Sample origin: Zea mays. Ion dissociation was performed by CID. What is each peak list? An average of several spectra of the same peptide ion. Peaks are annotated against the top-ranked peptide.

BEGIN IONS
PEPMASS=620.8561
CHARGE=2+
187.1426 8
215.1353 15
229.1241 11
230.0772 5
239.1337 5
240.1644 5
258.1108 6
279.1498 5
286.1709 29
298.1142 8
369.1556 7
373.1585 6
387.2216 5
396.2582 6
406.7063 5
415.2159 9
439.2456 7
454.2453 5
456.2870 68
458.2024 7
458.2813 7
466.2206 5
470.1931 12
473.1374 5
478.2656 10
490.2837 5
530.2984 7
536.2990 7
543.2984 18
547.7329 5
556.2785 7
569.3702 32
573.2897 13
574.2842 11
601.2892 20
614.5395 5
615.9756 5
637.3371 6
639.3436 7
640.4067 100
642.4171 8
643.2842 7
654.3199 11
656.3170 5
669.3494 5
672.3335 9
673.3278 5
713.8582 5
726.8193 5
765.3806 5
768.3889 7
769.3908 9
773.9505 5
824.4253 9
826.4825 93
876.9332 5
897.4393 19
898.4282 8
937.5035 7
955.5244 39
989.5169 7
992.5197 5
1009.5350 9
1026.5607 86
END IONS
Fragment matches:
* 187.1426 = a2
* 215.1353 = b2
* 229.1241 = y2-NH3
* 286.1709 = b3
* 387.2216 = a4
* 415.2159 = b4
* 456.2870 = y4
* 458.2024 = internal AEWA
* 478.2656 = y8²⁺
* 569.3702 = y5
* 573.2897 = a5
* 601.2892 = b5
* 640.4067 = y6
* 654.3199 = b6-H2O
* 672.3335 = b6
* 673.3278 = b6 13C
* 826.4825 = y7
* 955.5244 = y8
* 1009.5350 = y9-NH3
* 1026.5607 = y9
Candidate peptides:
  TIAEWALPLAR: 99%
PTMs: none | Formula: C58H93N15O15 | Theoretical neutral mass: 1239.6976 Da | Intensity explained: 66%